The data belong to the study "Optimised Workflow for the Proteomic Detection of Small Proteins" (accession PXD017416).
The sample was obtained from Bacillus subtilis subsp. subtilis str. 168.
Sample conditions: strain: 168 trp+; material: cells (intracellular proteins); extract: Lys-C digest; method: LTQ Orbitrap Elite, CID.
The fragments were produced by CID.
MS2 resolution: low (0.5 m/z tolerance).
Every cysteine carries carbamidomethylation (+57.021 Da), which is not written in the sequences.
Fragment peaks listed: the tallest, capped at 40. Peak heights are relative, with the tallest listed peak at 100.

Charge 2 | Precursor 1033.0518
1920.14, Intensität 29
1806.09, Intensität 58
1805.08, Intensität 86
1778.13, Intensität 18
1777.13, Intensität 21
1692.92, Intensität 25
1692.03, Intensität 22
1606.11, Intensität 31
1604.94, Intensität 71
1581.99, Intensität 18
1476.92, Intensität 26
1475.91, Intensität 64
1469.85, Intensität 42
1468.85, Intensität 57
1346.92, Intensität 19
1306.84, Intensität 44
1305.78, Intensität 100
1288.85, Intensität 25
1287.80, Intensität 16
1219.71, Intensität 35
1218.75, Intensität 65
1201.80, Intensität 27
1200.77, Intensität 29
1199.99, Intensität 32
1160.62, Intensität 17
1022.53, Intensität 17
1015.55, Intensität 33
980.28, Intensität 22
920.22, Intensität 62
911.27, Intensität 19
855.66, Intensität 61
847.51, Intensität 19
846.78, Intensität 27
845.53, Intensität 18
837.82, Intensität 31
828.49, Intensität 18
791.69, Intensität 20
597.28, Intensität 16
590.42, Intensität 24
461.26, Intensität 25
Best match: LIEQLYSPVRFEESINK
Est. probability: 99%
Modified residues: none; Molecular formula: C94H149N23O29; Calculated mass: 2064.0892 Da; Precursor error: -0.1 ppm; Matched intensity: 77%; Cleavages seen: 12 of 16; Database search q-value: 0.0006; Protein match: Malonyl CoA-acyl carrier protein transacylase (fabD, P71019); Position in protein: 247-263; Organism: Bacillus subtilis; Neutral mass: 2064.089 Da; Order taken from the database: P8-V9, R10-F11, N16-K17
Ion assignments: y4 (461.26); y5 (590.42); b5 (597.28); y13(2+) (791.69); b14(2+) or y14-H2O(2+) (846.78); b7 (847.51); y14(2+) (855.66); y15-H2O(2+) (911.27); y15(2+) (920.22); y8 (1022.53); y10 (1218.75); y10 iso1 (1219.71); y11-H2O (1287.80); y11 (1305.78); y11 iso1 (1306.84); b11 (1346.92); y12 (1468.85); y12 iso1 (1469.85); b12 (1475.91); b12 iso1 (1476.92); y13 (1581.99); b13 (1604.94); b13 iso1 (1606.11); b14 (1692.03); a15 (1777.13); b15 (1805.08); b15 iso1 (1806.09)